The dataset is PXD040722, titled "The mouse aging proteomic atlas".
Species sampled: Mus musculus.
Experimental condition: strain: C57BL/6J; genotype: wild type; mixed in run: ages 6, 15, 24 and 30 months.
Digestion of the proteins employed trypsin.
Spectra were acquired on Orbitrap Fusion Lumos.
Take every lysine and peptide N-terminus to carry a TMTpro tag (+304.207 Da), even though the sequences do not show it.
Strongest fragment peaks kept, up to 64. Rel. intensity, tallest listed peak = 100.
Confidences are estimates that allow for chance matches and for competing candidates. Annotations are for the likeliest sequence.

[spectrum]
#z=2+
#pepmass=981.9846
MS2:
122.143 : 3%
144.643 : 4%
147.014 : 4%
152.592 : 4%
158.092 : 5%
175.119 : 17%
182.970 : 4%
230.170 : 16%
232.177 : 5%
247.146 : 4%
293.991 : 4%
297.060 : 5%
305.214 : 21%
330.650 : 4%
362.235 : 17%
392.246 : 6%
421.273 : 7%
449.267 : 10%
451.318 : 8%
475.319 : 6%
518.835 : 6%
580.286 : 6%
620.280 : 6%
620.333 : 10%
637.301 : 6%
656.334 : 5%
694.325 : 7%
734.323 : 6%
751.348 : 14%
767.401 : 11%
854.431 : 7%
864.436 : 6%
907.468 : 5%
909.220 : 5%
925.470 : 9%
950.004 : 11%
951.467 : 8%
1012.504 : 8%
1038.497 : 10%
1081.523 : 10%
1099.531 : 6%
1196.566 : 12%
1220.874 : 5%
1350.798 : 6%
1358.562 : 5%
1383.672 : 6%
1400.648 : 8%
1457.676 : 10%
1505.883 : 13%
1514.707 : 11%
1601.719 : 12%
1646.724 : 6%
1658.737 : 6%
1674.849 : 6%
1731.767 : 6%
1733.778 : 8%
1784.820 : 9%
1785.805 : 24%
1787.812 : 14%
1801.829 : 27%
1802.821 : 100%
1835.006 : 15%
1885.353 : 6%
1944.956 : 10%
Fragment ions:
175.119 y1
580.286 y6
637.301 y7
694.325 y8
751.348 y9
864.436 y10
951.467 y11
1038.497 y12
1196.566 y14
1400.648 y16
1457.676 y17
1514.707 y18
1601.719 y19
362.235 b1
449.267 b2
620.333 b5
767.401 b6
854.431 b7
925.470 b8
1012.504 b9
1099.531 b10
1383.672 b14
158.092 y1-NH3
620.280 y7-NH3
734.323 y9-NH3
907.468 b8-H2O
1081.523 b10-H2O
421.273 a2
305.214 whole tag
Ranked matches:
1. GSGGGFSASSLGGGFGGGSR, secure
Modified residues: only the fixed ones; Chemical formula: C76[13C]7H128N24[15N]2O29; Mass error: +1.5 ppm; Bonds covered: 15 of 19; Protein: Keratin, type I cytoskeletal 9 (KRT9, P35527); Organism: Homo sapiens; Observed mass: 1961.955 Da